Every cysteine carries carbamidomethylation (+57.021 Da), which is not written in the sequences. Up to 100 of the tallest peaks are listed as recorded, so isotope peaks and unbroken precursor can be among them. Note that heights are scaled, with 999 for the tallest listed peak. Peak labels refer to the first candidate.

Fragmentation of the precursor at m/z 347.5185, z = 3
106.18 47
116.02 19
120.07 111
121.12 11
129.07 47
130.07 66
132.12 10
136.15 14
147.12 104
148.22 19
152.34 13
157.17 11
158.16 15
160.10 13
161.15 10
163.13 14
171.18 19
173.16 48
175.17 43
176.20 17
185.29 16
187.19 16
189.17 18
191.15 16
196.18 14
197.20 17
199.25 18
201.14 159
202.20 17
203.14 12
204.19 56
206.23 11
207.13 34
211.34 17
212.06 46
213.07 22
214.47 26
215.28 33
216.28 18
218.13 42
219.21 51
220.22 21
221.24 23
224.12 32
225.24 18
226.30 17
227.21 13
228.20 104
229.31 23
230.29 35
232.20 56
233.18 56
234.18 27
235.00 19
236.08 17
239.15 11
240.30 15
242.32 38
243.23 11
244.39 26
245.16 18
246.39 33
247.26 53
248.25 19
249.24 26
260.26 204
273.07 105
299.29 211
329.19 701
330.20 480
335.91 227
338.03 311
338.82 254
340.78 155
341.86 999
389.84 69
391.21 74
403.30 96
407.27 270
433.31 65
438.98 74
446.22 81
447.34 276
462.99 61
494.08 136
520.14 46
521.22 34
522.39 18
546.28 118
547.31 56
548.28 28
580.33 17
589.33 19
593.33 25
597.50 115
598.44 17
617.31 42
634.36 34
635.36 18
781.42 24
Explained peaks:
m/z 147.12: y1 +K
m/z 781.42: y6
m/z 173.16: b2 +GD
m/z 260.26: b3 +S
m/z 232.20: a3
m/z 407.27: y3 or b4
m/z 341.86: precursor-H2O^3
m/z 120.07: Imm-F
Assignment: GDSFNLIFK [0.60]; FKDENFIK [0.10]
Neutral mass: 1039.534 Da

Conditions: Organism: Arabidopsis thaliana. Proteins were cut into peptides with trypsin. Source instrument: LTQ Orbitrap Velos. Fragment masses are of low resolution, good to about 0.5 m/z.